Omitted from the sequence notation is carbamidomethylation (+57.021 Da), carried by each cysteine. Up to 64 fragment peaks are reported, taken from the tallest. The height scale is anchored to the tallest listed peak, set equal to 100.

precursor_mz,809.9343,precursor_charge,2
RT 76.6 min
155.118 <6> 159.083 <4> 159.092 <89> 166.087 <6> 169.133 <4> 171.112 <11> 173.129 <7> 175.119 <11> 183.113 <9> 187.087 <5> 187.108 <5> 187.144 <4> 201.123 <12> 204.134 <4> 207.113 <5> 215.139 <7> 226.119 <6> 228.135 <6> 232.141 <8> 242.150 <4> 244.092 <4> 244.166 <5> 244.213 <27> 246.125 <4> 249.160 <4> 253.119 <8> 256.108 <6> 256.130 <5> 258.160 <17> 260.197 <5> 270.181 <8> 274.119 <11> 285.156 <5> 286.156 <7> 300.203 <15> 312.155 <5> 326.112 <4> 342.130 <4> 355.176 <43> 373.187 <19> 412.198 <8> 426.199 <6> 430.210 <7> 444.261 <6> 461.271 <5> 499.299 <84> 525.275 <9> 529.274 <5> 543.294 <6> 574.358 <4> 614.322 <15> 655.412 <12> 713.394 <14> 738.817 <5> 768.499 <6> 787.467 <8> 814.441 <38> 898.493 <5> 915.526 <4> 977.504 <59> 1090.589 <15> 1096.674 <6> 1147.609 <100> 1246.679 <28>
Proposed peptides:
1. VSWVGLYTVDGPIGR (confidence 99%)
PTMs: none
Elemental formula: C75H115N19O21
Theoretical neutral mass: 1617.8515 Da
Mass error: +1.6 ppm
Share of listed intensity explained: 72%
Bond coverage: 11 of 14
Source protein: CUE domain-containing protein (EHI_006830, C4M0F6)
Protein's organism: Entamoeba histolytica
Peak annotations:
155.118 <6>(?) 159.083 <4>(?) 159.092 <89>(imm(W)) 166.087 <6>(?) 169.133 <4>(?) 171.112 <11>(int GL) 173.129 <7>(int TV-CO) 175.119 <11>(y1) 183.113 <9>(int TV-H2O) 187.087 <5>(?) 187.108 <5>(b2) 187.144 <4>(?) 201.123 <12>(int TV) 204.134 <4>(?) 207.113 <5>(?) 215.139 <7>(?) 226.119 <6>(?) 228.135 <6>(?) 232.141 <8>(y2) 242.150 <4>(?) 244.092 <4>(?) 244.166 <5>(?) 244.213 <27>(?) 246.125 <4>(int SW-CO) 249.160 <4>(?) 253.119 <8>(?) 256.108 <6>(int SW-H2O) 256.130 <5>(?) 258.160 <17>(int WV-CO) 260.197 <5>(?) 270.181 <8>(int VGL) 274.119 <11>(int SW) 285.156 <5>(?) 286.156 <7>(int WV) 300.203 <15>(?) 312.155 <5>(?) 326.112 <4>(?) 342.130 <4>(?) 355.176 <43>(b3-H2O) 373.187 <19>(b3) 412.198 <8>(?) 426.199 <6>(?) 430.210 <7>(int SWVG) 444.261 <6>(?) 461.271 <5>(?) 499.299 <84>(y5) 525.275 <9>(?) 529.274 <5>(b5) 543.294 <6>(?) 574.358 <4>(?) 614.322 <15>(y6) 655.412 <12>(?) 713.394 <14>(y7) 738.817 <5>(?) 768.499 <6>(?) 787.467 <8>(?) 814.441 <38>(y8) 898.493 <5>(?) 915.526 <4>(?) 977.504 <59>(y9) 1090.589 <15>(y10) 1096.674 <6>(?) 1147.609 <100>(y11) 1246.679 <28>(y12)

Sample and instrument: The sample originates from Entamoeba histolytica HM-1:IMSS. Conditions of this sample: strain: HM-1:IMSS; material: trophozoites; genotype: HA-EhRacM overexpression; treatment: DSP crosslinking; medium: BIS medium; extract: anti-HA co-immunoprecipitation eluate. enzyme=trypsin. Instrument | Orbitrap Fusion Lumos.